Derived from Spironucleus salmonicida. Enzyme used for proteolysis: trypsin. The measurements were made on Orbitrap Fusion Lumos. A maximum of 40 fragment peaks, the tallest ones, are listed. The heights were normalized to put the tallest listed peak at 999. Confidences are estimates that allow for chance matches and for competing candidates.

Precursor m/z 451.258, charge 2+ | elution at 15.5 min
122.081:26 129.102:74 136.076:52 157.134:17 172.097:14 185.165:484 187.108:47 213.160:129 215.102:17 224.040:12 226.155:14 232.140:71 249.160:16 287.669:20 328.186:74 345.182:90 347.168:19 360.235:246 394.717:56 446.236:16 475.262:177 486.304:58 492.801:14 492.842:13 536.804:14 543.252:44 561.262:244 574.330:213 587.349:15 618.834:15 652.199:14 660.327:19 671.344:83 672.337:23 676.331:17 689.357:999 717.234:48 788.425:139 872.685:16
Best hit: LVDVDGRK, 99%
Mods: none; Theoretical neutral mass: 900.5029 Da; Explained intensity: 78%; Bonds covered: 5 of 7; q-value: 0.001; Protein: Vacuolar ATP synthase subunit B (SS50377_13022, V6LQL3); Position in protein: 173-180; Observed mass: 900.501 Da; Residues whose order the peaks leave open: G6-K8
Assigned peaks: {"y1-H2O": 129.102, "a2": 185.165, "int. VD-CO": 187.108, "b2": 213.160, "int. VD": 215.102, "y5^2": 287.669, "b3": 328.186, "y6^2": 345.182, "y3": 360.235, "y7^2": 394.717, "y4": 475.262, "y5": 574.330, "y6-H2O": 671.344, "y6-NH3": 672.337, "y6": 689.357, "y7": 788.425}